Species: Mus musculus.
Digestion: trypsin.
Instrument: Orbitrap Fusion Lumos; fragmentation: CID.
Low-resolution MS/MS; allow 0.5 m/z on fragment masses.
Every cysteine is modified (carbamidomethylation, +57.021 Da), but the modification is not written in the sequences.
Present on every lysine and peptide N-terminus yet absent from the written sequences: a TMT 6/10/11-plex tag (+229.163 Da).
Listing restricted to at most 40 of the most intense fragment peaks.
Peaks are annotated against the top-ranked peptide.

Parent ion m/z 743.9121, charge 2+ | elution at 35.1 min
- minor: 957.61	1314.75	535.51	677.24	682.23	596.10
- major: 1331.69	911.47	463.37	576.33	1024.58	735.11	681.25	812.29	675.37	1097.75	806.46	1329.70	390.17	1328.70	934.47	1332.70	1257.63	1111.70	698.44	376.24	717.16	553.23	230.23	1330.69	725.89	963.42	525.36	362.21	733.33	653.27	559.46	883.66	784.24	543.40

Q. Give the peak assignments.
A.
  376.24 y(1)+
  463.37 y(2)+
  576.33 y(3)+
  675.37 y(4)+
  806.46 y(5)+
  934.47 y(6)+
  1097.75 y(7)+
  390.17 b(1)+
  553.23 b(2)+
  681.25 b(3)+
  812.29 b(4)+
  911.47 b(5)+
  1024.58 b(6)+
  362.21 a(1)+
  525.36 a(2)+
  653.27 a(3)+
  735.11 p-H2O++
  682.23 b(3)+ isotope

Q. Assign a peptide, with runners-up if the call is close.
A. CYQMVISK
ID confidence: 99%

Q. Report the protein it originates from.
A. Interferon-induced protein with tetratricopeptide repeats 3 (Ifit3, Q64345), residues 344 to 351; the same sequence is also encoded elsewhere (other genes: 1).

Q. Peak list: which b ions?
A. b1, b2, b3, b4, b5 and b6.